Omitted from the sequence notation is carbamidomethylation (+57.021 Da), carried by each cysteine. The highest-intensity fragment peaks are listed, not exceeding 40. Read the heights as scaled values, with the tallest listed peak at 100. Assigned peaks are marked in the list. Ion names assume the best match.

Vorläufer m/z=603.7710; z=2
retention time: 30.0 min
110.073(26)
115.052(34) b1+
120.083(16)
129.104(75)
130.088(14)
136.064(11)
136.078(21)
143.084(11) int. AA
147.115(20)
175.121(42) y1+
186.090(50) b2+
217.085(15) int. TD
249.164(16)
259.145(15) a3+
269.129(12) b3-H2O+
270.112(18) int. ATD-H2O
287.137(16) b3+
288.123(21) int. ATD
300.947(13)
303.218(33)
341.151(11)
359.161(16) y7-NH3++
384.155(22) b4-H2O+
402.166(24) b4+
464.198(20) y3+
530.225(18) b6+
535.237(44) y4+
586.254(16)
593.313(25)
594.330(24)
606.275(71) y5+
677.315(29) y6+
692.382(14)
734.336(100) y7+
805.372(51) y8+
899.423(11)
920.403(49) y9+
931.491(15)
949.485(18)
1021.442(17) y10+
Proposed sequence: (carb)-AATDAGAAACER
Probability correct: 90%
Mods: carbamylation on the N-terminus
Formula: C45H75N17O20S
Mass error: +14.9 ppm
Bond coverage: 10 of 11
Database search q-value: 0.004
From protein: BMC domain-containing protein (eutM, A0A1D2LKC2)
Position in protein: 55-66
Residues the ladder does not order: C10-E11

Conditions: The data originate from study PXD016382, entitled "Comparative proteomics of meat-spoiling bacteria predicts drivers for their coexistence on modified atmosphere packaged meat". Experimental condition: material: bacterial cells; medium: meat simulation medium; time: exponential growth phase. The digestion used trypsin. Fragment spectra were generated by HCD and measured on Q Exactive HF-X.